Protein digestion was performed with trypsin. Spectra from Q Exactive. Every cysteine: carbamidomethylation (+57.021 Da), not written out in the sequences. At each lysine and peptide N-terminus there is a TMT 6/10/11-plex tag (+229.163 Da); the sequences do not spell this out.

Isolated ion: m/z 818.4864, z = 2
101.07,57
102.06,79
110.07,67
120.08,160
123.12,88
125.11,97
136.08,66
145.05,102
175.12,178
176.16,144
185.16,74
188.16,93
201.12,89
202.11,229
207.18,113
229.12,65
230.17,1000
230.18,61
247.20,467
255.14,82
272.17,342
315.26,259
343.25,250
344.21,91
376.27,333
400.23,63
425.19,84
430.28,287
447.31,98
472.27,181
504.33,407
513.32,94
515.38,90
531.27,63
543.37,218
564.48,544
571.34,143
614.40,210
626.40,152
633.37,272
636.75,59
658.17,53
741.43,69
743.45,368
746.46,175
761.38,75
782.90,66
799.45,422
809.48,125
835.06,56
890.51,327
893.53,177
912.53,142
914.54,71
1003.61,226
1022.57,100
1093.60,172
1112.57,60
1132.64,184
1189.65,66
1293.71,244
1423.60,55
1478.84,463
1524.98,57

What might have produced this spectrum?
1) LSLAEFIEGAK - 99%

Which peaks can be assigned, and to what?
102.06 [imm. E] | 120.08 [imm. F] | 201.12 [int(SL)] | 230.17 [tag ion] | 315.26 [a1] | 343.25 [b1] | 376.27 [y1] | 430.28 [b2] | 447.31 [y2] | 504.33 [y3] | 515.38 [a3] | 543.37 [b3] | 614.40 [b4] | 633.37 [y4] | 743.45 [b5] | 746.46 [y5] | 809.48 [precursor-H2O^2] | 890.51 [b6] | 893.53 [y6] | 1003.61 [b7] | 1022.57 [y7] | 1093.60 [y8] | 1132.64 [b8] | 1189.65 [b9] | 1293.71 [y10]

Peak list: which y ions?
y1, y2, y3, y4, y5, y6, y7, y8 and y10.

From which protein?
EF-hand domain-containing protein (NEMVEDRAFT_v1g199225, A7RMB6), residues 164 to 174 (shared; other genes: 1).